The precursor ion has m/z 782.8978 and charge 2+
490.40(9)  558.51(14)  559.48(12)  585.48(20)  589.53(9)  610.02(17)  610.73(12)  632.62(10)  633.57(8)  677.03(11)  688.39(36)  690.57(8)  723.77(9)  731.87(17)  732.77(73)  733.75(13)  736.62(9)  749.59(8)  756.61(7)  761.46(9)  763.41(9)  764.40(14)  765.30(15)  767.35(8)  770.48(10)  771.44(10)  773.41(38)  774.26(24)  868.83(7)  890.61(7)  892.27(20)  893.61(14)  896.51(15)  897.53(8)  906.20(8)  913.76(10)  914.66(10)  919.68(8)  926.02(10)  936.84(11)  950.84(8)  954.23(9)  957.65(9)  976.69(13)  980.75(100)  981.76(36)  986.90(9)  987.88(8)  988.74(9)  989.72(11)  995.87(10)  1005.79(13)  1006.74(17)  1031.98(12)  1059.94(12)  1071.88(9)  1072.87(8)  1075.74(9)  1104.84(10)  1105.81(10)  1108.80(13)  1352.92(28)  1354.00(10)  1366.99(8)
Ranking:
1. VIDEQPFFVEDVK 99%
Modified residues: none
Formula: C73H109N15O23
Monoisotopic mass: 1563.7821 Da
Error: -0.7 ppm
Cleavages seen: 6 of 12
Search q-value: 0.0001
Observed mass: 1563.781 Da
What each peak is: y4 (490.40) | y5 (589.53) | y6 (736.62) | y8 (980.75) | y9 (1108.80) | y11 (1352.92) | y11^2+ (677.03) | b5 (585.48) | b8 (976.69) | b9 (1075.74) | parent-H2O^2+ (773.41) | y8 13C (981.76) | y11 13C (1354.00)

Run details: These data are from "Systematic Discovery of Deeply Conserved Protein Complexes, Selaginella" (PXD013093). The sample was obtained from Selaginella moellendorffii. Sample conditions: run type: fraction series; material: green tissue; extract: native protein extract, size exclusion chromatography; fraction: SEC fraction 26. Digestion: trypsin. Note that the instrument was Orbitrap Fusion Lumos. MS2 resolution: low (0.5 m/z tolerance).